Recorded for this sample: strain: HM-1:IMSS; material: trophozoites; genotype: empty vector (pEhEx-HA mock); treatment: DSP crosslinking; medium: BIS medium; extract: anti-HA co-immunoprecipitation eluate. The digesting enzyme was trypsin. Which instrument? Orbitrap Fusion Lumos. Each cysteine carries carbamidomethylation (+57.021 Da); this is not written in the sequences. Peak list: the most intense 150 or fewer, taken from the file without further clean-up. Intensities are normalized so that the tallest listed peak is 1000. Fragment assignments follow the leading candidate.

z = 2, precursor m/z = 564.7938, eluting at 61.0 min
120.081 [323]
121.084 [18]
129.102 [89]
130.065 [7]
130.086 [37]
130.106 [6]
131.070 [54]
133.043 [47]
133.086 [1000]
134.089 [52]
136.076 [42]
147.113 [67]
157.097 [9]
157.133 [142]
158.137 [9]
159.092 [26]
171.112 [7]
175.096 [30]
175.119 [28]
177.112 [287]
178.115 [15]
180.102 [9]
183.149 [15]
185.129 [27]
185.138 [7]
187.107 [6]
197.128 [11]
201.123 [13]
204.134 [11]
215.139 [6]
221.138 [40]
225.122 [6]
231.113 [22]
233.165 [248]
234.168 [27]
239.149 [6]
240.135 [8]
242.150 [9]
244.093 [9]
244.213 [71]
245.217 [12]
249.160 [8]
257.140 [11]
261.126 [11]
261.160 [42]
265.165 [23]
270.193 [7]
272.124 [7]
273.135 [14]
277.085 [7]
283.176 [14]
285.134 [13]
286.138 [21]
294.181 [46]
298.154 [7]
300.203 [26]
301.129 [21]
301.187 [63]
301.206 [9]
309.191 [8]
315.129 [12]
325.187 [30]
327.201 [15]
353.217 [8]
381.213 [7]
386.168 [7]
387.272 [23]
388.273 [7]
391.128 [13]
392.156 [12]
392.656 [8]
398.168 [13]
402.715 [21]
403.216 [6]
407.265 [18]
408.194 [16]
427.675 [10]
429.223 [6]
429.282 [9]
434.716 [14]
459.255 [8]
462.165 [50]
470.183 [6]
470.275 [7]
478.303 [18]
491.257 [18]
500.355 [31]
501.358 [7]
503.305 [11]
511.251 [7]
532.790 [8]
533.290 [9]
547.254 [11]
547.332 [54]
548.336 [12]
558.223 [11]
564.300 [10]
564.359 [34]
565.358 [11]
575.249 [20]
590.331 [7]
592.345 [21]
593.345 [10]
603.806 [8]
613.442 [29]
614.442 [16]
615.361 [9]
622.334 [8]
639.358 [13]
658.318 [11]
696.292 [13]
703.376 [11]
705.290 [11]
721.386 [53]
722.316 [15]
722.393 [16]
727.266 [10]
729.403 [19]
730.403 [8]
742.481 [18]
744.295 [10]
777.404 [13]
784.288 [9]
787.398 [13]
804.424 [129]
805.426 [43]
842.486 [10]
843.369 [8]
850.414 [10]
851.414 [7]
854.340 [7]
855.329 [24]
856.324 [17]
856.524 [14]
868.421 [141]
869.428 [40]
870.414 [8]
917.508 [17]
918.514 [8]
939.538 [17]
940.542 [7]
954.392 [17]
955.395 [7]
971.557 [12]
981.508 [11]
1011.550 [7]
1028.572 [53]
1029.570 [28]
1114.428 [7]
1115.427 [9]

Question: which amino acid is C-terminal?
K = lysine.

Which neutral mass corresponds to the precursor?
The m/z less the proton mass (1.00728), all multiplied by 2, is 1127.573 Da.

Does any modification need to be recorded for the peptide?
Yep: oxidation on M3.

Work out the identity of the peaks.
- 147.11: y1+
- 294.18: y2+
- 407.27: y3+
- 478.30: y4+
- 592.35: y5+
- 721.39: y6+
- 868.42: y7+
- 434.72: y7++
- 981.51: y8+
- 491.26: y8++
- 261.16: b2+
- 408.19: b3+
- 722.32: b6+
- 129.10: y1-H2O+
- 130.09: y1-NH3+
- 703.38: y6-H2O+
- 804.42: y7-CH4SO+
- 850.41: y7-H2O+
- 402.72: y7-CH4SO++
- 917.51: y8-CH4SO+
- 459.26: y8-CH4SO++
- 658.32: b6-CH4SO+
- 705.29: b6-NH3+
- 233.17: a2+
- 532.79: prec-CH4SO++
- 315.13: int. ENA
- 391.13: int. M(ox)EN
- 462.17: int. M(ox)ENA
- 120.08: F immonium
- 121.08: F immonium M+1
- 130.11: y1-H2O+ M+1
- 234.17: a2+ M+1
- 403.22: y7-CH4SO++ M+1
- 533.29: prec-CH4SO++ M+1
- 593.35: y5+ M+1
- 722.39: y6+ M+1
- 805.43: y7-CH4SO+ M+1
- 851.41: y7-H2O+ M+1
- 869.43: y7+ M+1
- 918.51: y8-CH4SO+ M+1

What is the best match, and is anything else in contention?
#1 FIM(ox)ENALFK 99%
Apparently also in the isolation window: VGDNELIVLR (2+), giving b2+ 157.10, y1+ 175.12, b3+ 272.12, b4+ 386.17, y3+ 387.27, y4+ 500.36, y5+ 613.44, y6+ 742.48, y7+ 856.52, y8+ 971.56, y9+ 1028.57